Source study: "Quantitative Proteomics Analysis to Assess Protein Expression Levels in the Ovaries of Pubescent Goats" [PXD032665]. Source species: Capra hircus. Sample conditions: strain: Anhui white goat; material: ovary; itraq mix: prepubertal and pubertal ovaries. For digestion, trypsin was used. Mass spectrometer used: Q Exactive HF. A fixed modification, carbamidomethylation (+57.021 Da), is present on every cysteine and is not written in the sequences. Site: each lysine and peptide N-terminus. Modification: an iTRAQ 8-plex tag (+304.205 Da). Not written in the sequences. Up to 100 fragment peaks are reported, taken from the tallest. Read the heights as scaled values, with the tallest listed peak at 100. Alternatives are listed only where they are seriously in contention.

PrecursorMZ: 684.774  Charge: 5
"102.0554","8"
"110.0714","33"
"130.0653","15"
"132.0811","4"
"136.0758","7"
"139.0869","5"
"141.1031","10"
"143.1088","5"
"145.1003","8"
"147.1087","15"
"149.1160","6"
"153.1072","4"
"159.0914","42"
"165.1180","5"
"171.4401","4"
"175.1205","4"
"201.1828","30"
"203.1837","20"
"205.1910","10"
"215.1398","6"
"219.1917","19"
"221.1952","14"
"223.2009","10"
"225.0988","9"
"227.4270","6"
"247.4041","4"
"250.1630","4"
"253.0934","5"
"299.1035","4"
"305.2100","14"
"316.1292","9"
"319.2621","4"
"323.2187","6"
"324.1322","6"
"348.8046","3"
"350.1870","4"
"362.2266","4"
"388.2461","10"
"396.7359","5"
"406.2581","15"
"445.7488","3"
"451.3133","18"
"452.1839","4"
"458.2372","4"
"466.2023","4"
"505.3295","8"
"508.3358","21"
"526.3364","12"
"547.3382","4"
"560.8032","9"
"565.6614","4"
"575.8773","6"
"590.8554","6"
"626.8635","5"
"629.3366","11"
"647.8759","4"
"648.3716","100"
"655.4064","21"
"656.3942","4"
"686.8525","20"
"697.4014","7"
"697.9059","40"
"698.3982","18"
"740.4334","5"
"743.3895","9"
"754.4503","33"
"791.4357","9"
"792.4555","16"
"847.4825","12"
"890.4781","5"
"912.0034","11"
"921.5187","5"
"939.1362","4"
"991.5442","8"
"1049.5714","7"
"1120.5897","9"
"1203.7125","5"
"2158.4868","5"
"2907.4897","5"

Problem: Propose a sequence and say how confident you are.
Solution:
- TVGGKEDVIWELLNHAQEHFGK | 90%

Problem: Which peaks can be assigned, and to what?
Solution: 648.37 is b7^2, 159.09 is imm(W), 697.91 is b8^2, 754.45 is b9^2, 110.07 is imm(H), 655.41 is y3, 508.34 is y2, 451.31 is y1, 792.46 is y4, 406.26 is b1, 305.21 is whole tag, 847.48 is b10^2, 526.34 is b5^2, 912.00 is b11^2, 629.34 is y8^2, 1120.59 is y7, 560.80 is y7^2, 316.13 is WE internal, 505.33 is b2, 102.06 is imm(E), 1049.57 is y6, 590.86 is b6^2, 396.74 is y4^2, 921.52 is y5, 466.20 is HAQE internal

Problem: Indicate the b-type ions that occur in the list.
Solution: b1, b2, b5, b6, b7, b8, b9, b10 and b11.

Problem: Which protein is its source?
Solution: Serotransferrin (TF, Q29443, Bos taurus), residues 278 to 299 (not unique: other genes encoding it, 3).